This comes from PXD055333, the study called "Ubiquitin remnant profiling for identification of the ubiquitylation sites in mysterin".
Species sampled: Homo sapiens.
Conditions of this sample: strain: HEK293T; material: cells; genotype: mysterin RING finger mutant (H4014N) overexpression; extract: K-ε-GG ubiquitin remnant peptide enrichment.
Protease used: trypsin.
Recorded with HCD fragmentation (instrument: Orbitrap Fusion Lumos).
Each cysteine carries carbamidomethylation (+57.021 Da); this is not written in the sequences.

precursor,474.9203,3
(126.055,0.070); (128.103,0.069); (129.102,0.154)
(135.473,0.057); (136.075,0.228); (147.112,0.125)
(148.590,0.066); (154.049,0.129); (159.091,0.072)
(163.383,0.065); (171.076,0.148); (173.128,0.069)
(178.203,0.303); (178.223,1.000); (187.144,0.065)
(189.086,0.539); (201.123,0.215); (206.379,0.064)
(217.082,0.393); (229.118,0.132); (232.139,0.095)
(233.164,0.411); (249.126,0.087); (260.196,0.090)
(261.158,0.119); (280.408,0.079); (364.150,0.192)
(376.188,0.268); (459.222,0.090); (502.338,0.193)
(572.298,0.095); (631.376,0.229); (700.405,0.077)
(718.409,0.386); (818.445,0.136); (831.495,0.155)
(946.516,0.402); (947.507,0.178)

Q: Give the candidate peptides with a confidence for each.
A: SEFIDLSEK[GG]IK
Conf.: 99%

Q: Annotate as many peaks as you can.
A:
| m/z | ion |
|---|---|
| 129.102 | y1-H2O+ |
| 147.112 | y1+ |
| 189.086 | a2+ |
| 217.082 | b2+ |
| 260.196 | y2+ |
| 364.150 | b3+ |
| 376.188 | internal FID |
| 459.222 | b4-H2O+ |
| 502.338 | y3+ |
| 631.376 | y4+ |
| 700.405 | y5-H2O+ |
| 718.409 | y5+ |
| 831.495 | y6+ |
| 946.516 | y7+ |

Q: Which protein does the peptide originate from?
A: DNA-directed RNA polymerase I subunit RPA2 (POLR1B, Q9H9Y6), residues 776 to 786.